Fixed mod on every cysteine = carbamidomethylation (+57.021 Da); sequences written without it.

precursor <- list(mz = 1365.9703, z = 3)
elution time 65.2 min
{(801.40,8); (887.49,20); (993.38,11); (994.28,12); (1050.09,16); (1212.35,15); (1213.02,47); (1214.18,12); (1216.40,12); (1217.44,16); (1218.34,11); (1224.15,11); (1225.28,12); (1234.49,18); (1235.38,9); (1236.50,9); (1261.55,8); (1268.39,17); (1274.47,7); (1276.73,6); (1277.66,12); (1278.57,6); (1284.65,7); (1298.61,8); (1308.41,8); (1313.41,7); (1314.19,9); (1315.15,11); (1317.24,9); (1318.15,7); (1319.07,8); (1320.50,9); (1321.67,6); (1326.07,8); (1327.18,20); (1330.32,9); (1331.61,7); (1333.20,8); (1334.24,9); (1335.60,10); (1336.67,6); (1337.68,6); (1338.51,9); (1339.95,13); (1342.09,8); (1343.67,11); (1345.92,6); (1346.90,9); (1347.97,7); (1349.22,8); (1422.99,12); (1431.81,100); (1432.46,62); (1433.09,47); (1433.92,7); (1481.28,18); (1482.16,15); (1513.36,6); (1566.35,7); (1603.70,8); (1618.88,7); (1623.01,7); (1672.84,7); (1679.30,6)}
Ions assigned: no ion series assigned
Top candidate: unidentified
Observed mass: 4094.889 Da

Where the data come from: Conditions of this sample: material: liver. Digestion protease: trypsin. Fragmentation technique: CID. Fragment masses are of low resolution, good to about 0.5 m/z.